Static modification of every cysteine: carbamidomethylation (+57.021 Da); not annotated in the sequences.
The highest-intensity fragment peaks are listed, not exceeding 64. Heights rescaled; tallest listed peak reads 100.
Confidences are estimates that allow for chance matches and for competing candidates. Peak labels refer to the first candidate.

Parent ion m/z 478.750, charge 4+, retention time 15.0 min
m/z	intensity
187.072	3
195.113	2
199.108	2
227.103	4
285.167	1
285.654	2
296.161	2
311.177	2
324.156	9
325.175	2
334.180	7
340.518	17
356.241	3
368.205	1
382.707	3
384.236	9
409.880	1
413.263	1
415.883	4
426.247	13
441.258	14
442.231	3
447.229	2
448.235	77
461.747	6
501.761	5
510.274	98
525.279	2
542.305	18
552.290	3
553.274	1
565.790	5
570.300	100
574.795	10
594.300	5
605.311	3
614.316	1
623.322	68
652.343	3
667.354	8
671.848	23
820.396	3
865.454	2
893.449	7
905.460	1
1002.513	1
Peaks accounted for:
m/z 426.247: y4
m/z 652.343: y6
m/z 461.747: y9^2+
m/z 510.274: y10^2+
m/z 340.518: y10^3+
m/z 574.795: y11^2+
m/z 623.322: y12^2+
m/z 415.883: y12^3+
m/z 671.848: y13^2+
m/z 448.235: y13^3+
m/z 285.167: b3
m/z 384.236: b4
m/z 441.258: b5
m/z 570.300: b6
m/z 285.654: b6^2+
m/z 667.354: b7
m/z 334.180: b7^2+
m/z 382.707: b8^2+
m/z 893.449: b9
m/z 447.229: b9^2+
m/z 905.460: y9-NH3
m/z 1002.513: y10-NH3
m/z 501.761: y10-NH3^2+
m/z 565.790: y11-H2O^2+
m/z 614.316: y12-H2O^2+
m/z 552.290: b6-H2O
m/z 553.274: b6-NH3
m/z 325.175: b7-H2O^2+
m/z 356.241: a4
m/z 413.263: a5
m/z 542.305: a6
m/z 865.454: a9
m/z 187.072: internal GE
m/z 195.113: internal PP
m/z 199.108: internal EP-CO
m/z 227.103: internal EP
m/z 324.156: internal EPP
m/z 368.205: internal PGGR
m/z 594.300: internal PEPGGR
Sequence: RAGVGEPPEPGGRPEPGPR
Posterior probability: 99%
Other possibilities: none
Modifications: none
Elemental formula: C81H130N28O26
Calculated monoisotopic mass: 1910.9711 Da
Explained intensity: 97%
Cleavages seen: 10 of 18
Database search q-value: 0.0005
Neutral mass: 1910.971 Da
Termini: one end was not made by the enzyme

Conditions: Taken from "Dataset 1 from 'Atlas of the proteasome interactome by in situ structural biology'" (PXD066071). Biological source: Homo sapiens. Sample conditions: treatment: in situ SDA crosslinking with UV; fraction: SEC fraction 10. Enzyme used for proteolysis: trypsin. What were the spectra measured on? Orbitrap Eclipse.